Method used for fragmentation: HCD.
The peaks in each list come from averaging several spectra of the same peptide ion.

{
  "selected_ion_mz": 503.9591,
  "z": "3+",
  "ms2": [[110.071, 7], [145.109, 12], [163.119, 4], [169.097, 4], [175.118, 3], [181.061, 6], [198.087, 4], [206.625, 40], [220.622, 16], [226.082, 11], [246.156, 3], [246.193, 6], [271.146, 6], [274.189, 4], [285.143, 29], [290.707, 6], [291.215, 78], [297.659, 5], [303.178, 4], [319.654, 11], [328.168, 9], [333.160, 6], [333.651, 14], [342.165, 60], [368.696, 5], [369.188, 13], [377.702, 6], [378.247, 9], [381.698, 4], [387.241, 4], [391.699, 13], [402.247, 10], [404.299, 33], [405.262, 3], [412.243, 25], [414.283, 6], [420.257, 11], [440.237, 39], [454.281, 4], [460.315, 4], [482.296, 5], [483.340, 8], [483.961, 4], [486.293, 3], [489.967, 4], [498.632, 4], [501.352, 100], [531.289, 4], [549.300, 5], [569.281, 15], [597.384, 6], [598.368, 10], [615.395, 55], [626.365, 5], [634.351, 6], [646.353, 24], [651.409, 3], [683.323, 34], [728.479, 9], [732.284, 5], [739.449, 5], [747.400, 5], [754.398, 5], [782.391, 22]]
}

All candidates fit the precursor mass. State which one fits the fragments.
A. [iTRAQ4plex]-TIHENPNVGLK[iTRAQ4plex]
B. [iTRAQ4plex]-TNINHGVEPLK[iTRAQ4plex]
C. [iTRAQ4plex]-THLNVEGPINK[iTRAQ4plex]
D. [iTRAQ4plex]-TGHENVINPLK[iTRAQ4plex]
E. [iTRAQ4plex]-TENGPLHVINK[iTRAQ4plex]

Best fit: D

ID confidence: 0.99
Peak annotations: 110.071 immonium H; 145.109 cleaved tag; 220.622 b3++; 246.156 b1; 274.189 y1-NH3; 285.143 b4++; 291.215 y1; 303.178 b2; 333.160 b5-H2O++; 333.651 b5-NH3++; 342.165 b5++; 391.699 b6++; 404.299 y2; 412.243 a3; 440.237 b3; 483.340 y3-H2O; 501.352 y3; 569.281 b4; 597.384 y4-H2O; 598.368 y4-NH3; 615.395 y4; 683.323 b5; 728.479 y5; 754.398 a6; 782.391 b6